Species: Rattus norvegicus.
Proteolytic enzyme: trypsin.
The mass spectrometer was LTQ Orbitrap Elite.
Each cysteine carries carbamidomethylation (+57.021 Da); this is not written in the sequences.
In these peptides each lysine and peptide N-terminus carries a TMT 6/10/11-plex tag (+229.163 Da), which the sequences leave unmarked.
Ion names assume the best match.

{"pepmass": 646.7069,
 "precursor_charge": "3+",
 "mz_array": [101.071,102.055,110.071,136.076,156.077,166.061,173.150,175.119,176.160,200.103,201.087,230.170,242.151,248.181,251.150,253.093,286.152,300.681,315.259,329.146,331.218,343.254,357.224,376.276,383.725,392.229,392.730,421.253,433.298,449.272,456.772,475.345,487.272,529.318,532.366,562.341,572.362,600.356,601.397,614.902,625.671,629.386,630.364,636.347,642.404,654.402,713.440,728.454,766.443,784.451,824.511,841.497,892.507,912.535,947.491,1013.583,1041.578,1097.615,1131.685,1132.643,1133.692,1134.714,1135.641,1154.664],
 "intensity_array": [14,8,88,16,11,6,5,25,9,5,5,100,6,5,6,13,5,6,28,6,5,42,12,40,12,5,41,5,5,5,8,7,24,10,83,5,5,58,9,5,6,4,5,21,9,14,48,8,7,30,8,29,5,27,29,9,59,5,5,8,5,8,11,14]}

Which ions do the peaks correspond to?
m/z 376.276: y1+
m/z 475.345: y2+
m/z 532.366: y3+
m/z 784.451: y5+
m/z 392.730: y5++
m/z 449.272: y6++
m/z 1097.615: y8+
m/z 487.272: b2+
m/z 600.356: b3+
m/z 713.440: b4+
m/z 841.497: b5+
m/z 912.535: b6+
m/z 1041.578: b7+
m/z 1154.664: b8+
m/z 629.386: y4-H2O+
m/z 630.364: y4-NH3+
m/z 572.362: a3+
m/z 1013.583: a7+
m/z 200.103: internal QA
m/z 201.087: internal AE
m/z 242.151: internal IQ
m/z 251.150: internal IH
m/z 253.093: internal HN[Deamidated]
m/z 329.146: internal QAE
m/z 101.071: imm. Q
m/z 102.055: imm. E
m/z 110.071: imm. H
m/z 230.170: cleaved tag

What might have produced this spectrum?
QELIQAEIHN[Deamidated]GVK [almost certain, 98%]